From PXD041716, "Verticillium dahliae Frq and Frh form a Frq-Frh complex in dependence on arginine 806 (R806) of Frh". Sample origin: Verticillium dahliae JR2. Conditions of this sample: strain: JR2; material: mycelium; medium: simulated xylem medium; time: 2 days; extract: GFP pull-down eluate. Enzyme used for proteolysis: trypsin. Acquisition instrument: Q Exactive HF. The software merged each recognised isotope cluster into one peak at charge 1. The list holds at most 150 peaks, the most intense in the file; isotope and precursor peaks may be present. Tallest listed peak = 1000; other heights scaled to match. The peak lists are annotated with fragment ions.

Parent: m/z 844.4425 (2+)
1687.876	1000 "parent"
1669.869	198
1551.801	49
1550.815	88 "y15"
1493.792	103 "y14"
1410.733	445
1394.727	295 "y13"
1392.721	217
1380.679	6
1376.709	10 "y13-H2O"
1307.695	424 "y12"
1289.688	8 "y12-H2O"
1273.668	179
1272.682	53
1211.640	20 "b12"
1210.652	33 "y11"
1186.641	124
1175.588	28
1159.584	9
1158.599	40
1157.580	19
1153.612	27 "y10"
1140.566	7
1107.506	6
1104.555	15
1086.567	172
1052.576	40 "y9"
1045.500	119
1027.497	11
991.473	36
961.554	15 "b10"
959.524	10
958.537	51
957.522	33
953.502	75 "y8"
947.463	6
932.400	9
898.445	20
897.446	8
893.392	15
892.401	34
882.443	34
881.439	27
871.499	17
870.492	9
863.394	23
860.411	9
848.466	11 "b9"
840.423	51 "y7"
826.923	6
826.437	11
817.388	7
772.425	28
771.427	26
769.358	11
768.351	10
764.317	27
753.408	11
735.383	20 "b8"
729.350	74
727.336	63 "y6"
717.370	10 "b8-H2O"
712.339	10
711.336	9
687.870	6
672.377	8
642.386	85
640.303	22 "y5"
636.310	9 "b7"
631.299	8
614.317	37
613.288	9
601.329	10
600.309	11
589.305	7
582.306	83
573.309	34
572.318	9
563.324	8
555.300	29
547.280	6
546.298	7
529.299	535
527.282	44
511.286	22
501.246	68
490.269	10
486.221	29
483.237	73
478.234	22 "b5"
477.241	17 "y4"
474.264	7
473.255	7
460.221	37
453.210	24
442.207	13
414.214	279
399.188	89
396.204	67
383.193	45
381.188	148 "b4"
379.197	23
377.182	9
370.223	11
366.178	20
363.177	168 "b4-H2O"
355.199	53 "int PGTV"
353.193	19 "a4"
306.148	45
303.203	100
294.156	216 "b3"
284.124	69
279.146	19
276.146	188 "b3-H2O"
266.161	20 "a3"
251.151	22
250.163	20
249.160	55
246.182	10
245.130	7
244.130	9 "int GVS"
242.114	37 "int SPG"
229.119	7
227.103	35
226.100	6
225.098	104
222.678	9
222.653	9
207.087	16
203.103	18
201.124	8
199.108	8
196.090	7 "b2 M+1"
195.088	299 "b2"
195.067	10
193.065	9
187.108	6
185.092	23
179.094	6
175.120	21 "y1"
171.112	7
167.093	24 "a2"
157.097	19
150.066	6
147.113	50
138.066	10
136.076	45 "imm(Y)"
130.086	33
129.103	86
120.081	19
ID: HGVSPGTVLLSYNTSR 99%
Mods: none; Molecular formula: C73H118N22O24; Explained intensity: 43%; Bonds covered: 13 of 15; Protein match: NADP-dependent oxidoreductase domain-containing protein (BJF96_g9469, A0A2J8DSQ4); Species: Verticillium dahliae; Order not fixed by the main ion series: N13-S15